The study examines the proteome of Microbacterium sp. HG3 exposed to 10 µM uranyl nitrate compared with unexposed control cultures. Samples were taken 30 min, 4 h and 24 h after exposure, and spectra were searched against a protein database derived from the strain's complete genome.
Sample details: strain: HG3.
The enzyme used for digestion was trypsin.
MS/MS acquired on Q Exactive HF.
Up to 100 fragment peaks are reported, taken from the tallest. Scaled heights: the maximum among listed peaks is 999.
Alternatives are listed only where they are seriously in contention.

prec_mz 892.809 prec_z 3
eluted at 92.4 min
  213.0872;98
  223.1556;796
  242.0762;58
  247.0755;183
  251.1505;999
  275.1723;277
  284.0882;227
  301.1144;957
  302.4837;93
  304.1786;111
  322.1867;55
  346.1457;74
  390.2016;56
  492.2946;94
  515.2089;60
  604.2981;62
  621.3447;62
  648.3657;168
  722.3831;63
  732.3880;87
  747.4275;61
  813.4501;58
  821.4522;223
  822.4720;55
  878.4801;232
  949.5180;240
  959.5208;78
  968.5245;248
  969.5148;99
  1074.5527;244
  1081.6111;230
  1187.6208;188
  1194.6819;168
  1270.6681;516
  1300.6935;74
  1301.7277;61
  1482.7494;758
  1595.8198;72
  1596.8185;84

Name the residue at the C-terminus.
R, that is, arginine.

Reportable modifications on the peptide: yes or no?
No, none.

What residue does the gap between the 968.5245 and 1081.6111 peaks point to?
Observed 113.0866, residue mass 113.0841, matched to leucine or isoleucine (L/I).

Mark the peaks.
213.0872	internal PD
223.1556	a2
251.1505	b2
304.1786	b3-H2O
322.1867	b3
492.2946	b5
621.3447	b6
648.3657	y6
722.3831	b7
747.4275	y7
821.4522	b8
878.4801	y8
949.5180	y9
968.5245	b9
969.5148	y18-NH3^2
1081.6111	b10
1194.6819	b11
1270.6681	y12
1482.7494	y14
1595.8198	y15
1596.8185	y15 M+1

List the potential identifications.
HLAGIETVFLLPDPSHAMVSSSLVR, probability 99%
Probably mixed in: NGEVDMVETGSQELIDQVKDVDGAK/3 at m/z 892.76, with y3 275.1723, b3 301.1144, y4 390.2016, b5 515.2089, y6 604.2981, y7 732.3880, y9 959.5208